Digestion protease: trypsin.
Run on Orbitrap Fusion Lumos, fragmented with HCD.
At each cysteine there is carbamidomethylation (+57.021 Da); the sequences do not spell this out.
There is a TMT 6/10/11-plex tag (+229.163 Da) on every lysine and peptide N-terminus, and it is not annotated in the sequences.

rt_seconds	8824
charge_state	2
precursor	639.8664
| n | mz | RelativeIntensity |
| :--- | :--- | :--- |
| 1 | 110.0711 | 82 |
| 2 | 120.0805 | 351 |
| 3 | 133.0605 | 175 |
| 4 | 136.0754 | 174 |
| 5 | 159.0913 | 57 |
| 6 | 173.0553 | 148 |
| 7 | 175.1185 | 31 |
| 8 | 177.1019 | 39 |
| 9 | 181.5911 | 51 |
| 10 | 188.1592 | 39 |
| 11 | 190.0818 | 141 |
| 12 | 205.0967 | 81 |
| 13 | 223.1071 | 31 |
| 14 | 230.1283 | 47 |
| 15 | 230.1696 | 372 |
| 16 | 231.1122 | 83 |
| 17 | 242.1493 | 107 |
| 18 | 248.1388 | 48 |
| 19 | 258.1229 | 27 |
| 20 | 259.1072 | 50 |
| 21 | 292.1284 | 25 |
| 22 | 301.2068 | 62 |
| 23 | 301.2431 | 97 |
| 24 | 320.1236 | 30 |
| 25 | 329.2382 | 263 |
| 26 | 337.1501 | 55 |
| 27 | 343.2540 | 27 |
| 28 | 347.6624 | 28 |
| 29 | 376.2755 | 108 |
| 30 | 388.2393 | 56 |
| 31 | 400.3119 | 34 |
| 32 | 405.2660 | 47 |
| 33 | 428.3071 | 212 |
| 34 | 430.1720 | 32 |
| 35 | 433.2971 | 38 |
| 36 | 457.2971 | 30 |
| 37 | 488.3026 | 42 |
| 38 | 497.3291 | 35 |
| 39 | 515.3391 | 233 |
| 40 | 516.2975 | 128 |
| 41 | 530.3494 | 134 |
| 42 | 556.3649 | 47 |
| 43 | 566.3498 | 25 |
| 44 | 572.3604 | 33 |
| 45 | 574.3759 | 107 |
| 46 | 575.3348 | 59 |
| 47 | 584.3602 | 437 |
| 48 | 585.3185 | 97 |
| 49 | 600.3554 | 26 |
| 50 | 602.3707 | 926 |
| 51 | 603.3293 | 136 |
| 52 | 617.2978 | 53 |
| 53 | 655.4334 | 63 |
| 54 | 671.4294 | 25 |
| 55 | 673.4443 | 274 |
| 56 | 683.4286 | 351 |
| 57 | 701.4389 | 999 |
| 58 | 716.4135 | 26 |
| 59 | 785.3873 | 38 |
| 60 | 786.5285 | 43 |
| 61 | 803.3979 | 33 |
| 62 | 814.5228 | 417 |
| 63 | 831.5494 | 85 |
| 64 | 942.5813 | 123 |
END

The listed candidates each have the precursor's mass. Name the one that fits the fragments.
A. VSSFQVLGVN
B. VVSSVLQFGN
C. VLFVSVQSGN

B.

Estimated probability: 0.99
Marked peaks:
b5: 701.4389
b4: 602.3707
b4-18: 584.3602
b6: 814.5228
whole tag: 230.1696
immonium F: 120.0805
b5-18: 683.4286
a5: 673.4443
b1: 329.2382
b3: 515.3391
b2: 428.3071
y1: 133.0605
y2-17: 173.0553
y2: 190.0818
b7: 942.5813
int LQ: 242.1493
a4: 574.3759
a1: 301.2431
int FG: 205.0967
y3: 337.1501
a6: 786.5285
int FG-28: 177.1019
b3-18: 497.3291
a2: 400.3119
y3-17: 320.1236